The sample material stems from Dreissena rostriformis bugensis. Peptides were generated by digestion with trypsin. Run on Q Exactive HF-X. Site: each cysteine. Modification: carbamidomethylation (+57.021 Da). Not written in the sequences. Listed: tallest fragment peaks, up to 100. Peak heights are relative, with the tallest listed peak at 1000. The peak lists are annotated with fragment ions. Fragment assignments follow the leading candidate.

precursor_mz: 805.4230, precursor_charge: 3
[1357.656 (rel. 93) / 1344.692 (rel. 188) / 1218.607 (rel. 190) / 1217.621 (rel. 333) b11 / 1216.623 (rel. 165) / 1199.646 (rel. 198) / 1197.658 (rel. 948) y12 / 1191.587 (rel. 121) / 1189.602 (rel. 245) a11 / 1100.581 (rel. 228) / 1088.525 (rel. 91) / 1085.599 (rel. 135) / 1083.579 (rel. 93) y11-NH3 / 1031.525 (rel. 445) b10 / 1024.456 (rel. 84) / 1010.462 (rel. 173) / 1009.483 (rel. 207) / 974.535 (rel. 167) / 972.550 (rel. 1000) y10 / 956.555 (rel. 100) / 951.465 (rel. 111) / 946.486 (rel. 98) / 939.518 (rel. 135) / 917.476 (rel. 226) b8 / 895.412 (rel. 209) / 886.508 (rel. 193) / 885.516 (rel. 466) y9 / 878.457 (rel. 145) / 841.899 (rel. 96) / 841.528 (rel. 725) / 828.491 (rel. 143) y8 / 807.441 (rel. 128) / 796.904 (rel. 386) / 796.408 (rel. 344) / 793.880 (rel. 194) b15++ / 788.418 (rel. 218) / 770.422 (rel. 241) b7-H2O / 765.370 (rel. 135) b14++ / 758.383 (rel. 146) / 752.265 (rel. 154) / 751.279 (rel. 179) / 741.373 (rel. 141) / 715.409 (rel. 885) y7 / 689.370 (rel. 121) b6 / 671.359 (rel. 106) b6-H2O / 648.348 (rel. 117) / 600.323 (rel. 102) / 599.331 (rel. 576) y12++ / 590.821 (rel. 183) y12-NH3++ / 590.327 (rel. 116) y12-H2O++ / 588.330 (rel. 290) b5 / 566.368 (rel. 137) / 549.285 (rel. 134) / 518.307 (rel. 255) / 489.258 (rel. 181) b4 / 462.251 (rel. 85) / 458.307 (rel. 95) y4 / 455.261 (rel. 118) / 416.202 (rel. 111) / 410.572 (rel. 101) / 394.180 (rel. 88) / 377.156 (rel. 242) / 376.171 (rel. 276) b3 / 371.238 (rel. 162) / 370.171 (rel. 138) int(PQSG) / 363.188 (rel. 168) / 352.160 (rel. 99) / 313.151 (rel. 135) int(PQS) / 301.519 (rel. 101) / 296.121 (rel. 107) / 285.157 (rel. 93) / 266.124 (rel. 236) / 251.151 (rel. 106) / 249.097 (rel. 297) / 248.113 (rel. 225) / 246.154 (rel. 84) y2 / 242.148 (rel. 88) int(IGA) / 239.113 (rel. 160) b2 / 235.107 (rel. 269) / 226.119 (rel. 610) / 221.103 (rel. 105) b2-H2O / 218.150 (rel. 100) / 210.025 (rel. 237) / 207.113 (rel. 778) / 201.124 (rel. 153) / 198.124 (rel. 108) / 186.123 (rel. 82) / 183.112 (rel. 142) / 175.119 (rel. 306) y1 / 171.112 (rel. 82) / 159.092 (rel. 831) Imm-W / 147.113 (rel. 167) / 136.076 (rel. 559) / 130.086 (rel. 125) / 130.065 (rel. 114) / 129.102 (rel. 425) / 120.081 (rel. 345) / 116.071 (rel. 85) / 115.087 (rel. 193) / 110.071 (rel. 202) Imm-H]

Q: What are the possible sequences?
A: THHLVTVEGGWPQSGIGAEIVAR [almost certain]

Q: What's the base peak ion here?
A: The peak at m/z 972.550 belongs to y10, i.e. the last 10 residues (SGIGAEIVAR), charge 1+.

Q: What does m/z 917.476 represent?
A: It is b8 at m/z 917.476: the first 8 residues (THHLVTVE), charge 1+.

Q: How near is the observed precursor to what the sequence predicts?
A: The calculated value is m/z 805.4240, and the resulting error is -1.3 ppm.

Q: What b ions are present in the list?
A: b2, b3, b4, b5, b6, b8, b10, b11, b14 and b15.